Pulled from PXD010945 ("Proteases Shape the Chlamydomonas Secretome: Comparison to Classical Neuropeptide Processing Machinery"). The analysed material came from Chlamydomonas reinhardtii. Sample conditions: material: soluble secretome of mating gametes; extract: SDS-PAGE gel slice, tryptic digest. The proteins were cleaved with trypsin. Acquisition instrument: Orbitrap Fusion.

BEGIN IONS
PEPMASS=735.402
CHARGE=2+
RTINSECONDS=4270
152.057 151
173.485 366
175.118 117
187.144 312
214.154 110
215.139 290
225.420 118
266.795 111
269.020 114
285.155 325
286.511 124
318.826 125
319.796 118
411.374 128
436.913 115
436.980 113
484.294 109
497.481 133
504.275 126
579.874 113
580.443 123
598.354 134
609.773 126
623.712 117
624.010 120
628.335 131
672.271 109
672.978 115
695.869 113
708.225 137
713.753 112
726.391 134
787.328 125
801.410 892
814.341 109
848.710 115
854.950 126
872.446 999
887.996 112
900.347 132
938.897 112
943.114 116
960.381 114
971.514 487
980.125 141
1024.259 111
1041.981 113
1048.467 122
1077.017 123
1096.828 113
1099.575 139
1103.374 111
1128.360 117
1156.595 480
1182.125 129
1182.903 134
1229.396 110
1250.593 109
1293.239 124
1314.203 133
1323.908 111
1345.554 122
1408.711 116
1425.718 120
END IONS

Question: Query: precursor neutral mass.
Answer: Taking the proton mass 1.00728 off the m/z and then multiplying by 2 gives 1468.789 Da.

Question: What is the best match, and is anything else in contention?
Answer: TLVGQVAPAESLER [99%]

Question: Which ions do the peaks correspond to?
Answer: 872.446 is y(8), 801.410 is y(7), 971.514 is y(9), 1156.595 is y(11), 285.155 is internal VGQ, 187.144 is a(2), 215.139 is b(2), 1099.575 is y(10), 726.391 is p-H2O^2, 598.354 is b(6), 628.335 is y(12)^2, 504.275 is y(4), 175.118 is y(1)